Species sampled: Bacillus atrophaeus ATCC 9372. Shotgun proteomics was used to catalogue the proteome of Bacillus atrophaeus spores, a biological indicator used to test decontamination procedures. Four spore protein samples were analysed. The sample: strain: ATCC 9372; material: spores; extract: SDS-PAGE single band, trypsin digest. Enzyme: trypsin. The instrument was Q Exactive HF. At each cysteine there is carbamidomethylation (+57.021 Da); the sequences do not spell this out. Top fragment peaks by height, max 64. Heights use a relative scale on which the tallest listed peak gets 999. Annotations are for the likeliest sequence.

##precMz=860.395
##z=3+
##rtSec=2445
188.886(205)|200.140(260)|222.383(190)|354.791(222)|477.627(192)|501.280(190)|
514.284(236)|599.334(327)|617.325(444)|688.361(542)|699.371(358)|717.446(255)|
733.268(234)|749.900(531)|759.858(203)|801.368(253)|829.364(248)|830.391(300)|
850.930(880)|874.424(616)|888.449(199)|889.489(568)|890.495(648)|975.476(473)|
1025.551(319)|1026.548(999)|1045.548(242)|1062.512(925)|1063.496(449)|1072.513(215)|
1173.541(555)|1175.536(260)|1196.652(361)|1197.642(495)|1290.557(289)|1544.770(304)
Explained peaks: 200.140 [y2-H2O], 617.325 [y6], 688.361 [y7], 733.268 [b8], 874.424 [y9], 975.476 [y10], 1062.512 [y11], 1173.541 [y12-NH3], 1290.557 [b13]
Call: GSEESGDAKTEAQVQSTGEAGQDVAK
Assignment confidence: 90%
Mods: none; Formula: C102H167N31O47; Explained intensity: 31%; Measured neutral mass: 2578.163 Da